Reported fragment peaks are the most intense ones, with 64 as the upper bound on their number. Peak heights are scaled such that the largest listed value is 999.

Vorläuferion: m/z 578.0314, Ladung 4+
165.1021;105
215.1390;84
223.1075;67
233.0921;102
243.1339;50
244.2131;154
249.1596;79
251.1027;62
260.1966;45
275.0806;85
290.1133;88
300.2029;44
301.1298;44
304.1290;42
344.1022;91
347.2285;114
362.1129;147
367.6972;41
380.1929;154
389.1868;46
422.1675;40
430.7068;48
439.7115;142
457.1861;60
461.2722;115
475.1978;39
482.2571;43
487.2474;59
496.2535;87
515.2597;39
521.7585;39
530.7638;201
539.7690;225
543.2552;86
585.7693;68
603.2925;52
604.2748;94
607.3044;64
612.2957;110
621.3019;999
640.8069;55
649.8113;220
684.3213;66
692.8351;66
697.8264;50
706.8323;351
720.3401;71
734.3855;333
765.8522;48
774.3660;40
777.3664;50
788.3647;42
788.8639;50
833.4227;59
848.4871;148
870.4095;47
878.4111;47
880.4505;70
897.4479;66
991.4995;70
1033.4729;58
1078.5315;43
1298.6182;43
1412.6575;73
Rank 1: LEHYPHTISYGNYLC[+57.0215]NSLK
Estimated probability: 99%
PTMs: carbamidomethylation on C15; Mass error: +0.8 ppm; Matched intensity: 77%; Backbone bonds with an ion: 14 of 18; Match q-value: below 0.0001; Species: Entamoeba histolytica
Fragment annotation:
ion	m/z
a2	215.1390
int SY-CO	223.1075
int SY-H2O	233.0921
b2	243.1339
int SY	251.1027
y2	260.1966
int C[+57.0215]N	275.0806
int HY	301.1298
int C[+57.0215]NS-H2O	344.1022
y3	347.2285
int C[+57.0215]NS	362.1129
y6²⁺	367.6972
b3	380.1929
b6²⁺	389.1868
int SYGN	422.1675
b7-H2O²⁺	430.7068
b7²⁺	439.7115
y4	461.2722
int LC[+57.0215]NS	475.1978
b8-H2O²⁺	487.2474
b8²⁺	496.2535
a4	515.2597
b9-H2O²⁺	530.7638
b9²⁺	539.7690
b4	543.2552
y5-H2O	603.2925
y5-NH3	604.2748
b10-H2O²⁺	612.2957
y5	621.3019
b11-H2O²⁺	640.8069
b11²⁺	649.8113
b12-H2O²⁺	697.8264
b12²⁺	706.8323
y6	734.3855
b6	777.3664
b13²⁺	788.3647
b13²⁺ M+1	788.8639
b7	878.4111
y7	897.4479
b8	991.4995
b9	1078.5315
b11	1298.6182
b12	1412.6575

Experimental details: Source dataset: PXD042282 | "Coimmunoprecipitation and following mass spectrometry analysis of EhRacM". The sample analysed here came from Entamoeba histolytica HM-1:IMSS. Conditions of this sample: strain: HM-1:IMSS; material: trophozoites; genotype: empty vector (pEhEx-HA mock); treatment: DSP crosslinking; medium: BIS medium; extract: anti-HA co-immunoprecipitation eluate. Proteins were proteolysed with trypsin. Run on Orbitrap Fusion Lumos.